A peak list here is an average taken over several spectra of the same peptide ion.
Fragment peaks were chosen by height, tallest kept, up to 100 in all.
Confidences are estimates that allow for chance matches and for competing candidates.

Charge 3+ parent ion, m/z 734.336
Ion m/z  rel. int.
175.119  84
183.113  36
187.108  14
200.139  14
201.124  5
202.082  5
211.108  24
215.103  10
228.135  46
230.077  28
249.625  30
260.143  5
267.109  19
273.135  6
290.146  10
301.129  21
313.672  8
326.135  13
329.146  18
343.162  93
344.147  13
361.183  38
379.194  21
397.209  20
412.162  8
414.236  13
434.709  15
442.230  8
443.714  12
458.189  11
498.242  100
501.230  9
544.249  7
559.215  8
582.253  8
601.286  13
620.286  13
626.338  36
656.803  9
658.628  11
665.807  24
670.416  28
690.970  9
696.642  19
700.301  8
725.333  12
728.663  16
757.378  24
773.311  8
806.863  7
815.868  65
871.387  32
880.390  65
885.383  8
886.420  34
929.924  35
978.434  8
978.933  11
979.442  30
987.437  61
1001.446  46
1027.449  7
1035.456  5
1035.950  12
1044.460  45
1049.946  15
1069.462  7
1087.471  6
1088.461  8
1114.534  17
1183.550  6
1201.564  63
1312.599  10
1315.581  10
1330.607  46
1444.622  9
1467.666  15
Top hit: LNDVEYHESIDEMKHADR
Est. probability: 99%
Theoretical neutral mass: 2199.9855 Da; Protein: Bacterioferritin (bfr, P0ABD3); Position in protein: 40-57
Peak identities:
175.12 → y1+
290.15 → y2+
361.18 → y3+
498.24 → y4+
249.63 → y4++
626.34 → y5+
313.67 → y5++
757.38 → y6+
379.19 → y6++
886.42 → y7+
443.71 → y7++
1001.45 → y8+
501.23 → y8++
1114.53 → y9+
1201.56 → y10+
601.29 → y10++
1330.61 → y11+
665.81 → y11++
1467.67 → y12+
815.87 → y13++
880.39 → y14++
929.92 → y15++
620.29 → y15+++
987.44 → y16++
658.63 → y16+++
1044.46 → y17++
696.64 → y17+++
228.14 → b2+
343.16 → b3+
442.23 → b4+
1087.47 → b9+
1315.58 → b11+
1444.62 → b12+
434.71 → y7-H2O++
1312.60 → y11-H2O+
656.80 → y11-H2O++
725.33 → y12-H2O++
806.86 → y13-H2O++
978.43 → y16-H2O++
978.93 → y16-NH3++
1035.46 → y17-H2O++
1035.95 → y17-NH3++
211.11 → b2-NH3+
326.14 → b3-NH3+
1069.46 → b9-H2O+
200.14 → a2+
414.24 → a4+
728.66 → p-NH3+++
183.11 → int(SI-H2O)
187.11 → int(DV-CO)
201.12 → int(SI)
202.08 → int(ND-CO)
215.10 → int(DV)
230.08 → int(ND)
260.14 → int(MK)
267.11 → int(HE)
273.14 → int(YH-CO)
301.13 → int(YH)
329.15 → int(NDV)
344.15 → int(DVE)
397.21 → int(MKH)
458.19 → int(NDVE)
559.22 → int(EYHE)

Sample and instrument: Species of origin: Escherichia coli. Fragmented by HCD.